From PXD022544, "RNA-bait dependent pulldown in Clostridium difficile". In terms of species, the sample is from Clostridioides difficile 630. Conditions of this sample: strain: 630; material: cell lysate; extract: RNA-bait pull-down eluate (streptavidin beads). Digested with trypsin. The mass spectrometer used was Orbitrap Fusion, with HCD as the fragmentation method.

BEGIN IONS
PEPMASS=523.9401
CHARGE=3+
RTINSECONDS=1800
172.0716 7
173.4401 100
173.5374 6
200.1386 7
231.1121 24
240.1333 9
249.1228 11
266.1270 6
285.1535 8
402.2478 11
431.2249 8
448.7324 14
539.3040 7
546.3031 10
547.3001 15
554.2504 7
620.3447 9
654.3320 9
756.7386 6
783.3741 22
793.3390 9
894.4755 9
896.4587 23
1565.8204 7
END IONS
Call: EFGNLLLEDHNIR (90%)
Modified residues: none
Calculated mass: 1568.7947 Da
Error: +2.4 ppm
Intensity explained: 30%
Cleavages seen: 5 of 12
Protein: Small ribosomal subunit protein uS3 (rpsC, Q18CG5)
Order not fixed by the main ion series: E1-L6, N11-R13
Fragment annotation:
ion	m/z
y3 +NIR	402.2478
y4 +H	539.3040
y5 +D	654.3320
y6 +E	783.3741
y7 +L	896.4587
y7^2+	448.7324
a2	249.1228
int. GNL	285.1535